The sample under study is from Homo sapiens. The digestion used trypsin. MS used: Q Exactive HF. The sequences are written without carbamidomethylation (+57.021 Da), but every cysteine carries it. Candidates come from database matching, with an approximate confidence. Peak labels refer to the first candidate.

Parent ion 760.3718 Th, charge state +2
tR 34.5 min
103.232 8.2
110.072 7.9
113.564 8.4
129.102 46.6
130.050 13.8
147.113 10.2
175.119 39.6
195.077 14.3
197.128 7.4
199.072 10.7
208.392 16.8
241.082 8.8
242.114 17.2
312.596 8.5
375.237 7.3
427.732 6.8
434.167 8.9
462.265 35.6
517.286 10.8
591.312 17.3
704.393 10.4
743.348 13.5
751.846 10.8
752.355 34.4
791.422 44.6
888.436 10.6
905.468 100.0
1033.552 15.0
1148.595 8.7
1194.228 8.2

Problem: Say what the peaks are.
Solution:
175.12,y1 +R
375.24,y3 +SL
462.27,y4 +S
591.31,y5 +E
704.39,y6 +L
791.42,y7 +S
905.47,y8 +N
1033.55,y9 +K
517.29,y9++
130.05,b1 +(+42.01)-S
888.44,y8-NH3
241.08,b2-H2O
751.85,p-NH3++

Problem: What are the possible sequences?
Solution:
1) (+42.01)-SENNKNSLESSLR [99%]